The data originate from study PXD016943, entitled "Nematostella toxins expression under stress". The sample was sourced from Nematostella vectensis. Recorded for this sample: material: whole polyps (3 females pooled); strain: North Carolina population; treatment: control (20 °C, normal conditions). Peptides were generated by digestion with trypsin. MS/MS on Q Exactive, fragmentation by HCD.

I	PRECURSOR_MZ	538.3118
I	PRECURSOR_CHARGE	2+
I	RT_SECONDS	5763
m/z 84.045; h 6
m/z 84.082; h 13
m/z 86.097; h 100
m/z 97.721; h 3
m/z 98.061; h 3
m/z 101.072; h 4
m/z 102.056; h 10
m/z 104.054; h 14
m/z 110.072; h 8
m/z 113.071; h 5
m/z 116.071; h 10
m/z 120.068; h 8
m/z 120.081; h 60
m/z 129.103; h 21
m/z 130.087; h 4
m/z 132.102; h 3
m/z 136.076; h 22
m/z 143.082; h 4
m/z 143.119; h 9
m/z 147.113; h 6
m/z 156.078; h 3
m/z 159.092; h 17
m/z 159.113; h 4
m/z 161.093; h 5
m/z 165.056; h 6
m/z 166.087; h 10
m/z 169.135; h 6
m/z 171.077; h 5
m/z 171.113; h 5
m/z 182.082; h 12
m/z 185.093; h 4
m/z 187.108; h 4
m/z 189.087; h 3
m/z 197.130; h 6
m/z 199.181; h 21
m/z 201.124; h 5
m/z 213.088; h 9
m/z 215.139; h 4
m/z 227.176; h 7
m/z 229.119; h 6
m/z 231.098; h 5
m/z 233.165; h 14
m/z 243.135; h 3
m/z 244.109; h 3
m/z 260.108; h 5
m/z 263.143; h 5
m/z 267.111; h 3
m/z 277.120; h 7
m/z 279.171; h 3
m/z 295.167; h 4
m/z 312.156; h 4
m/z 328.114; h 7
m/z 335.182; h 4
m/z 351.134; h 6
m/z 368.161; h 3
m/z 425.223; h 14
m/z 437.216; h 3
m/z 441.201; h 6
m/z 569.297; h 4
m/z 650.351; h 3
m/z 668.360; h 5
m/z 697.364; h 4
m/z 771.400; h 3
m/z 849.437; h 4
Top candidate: no confident match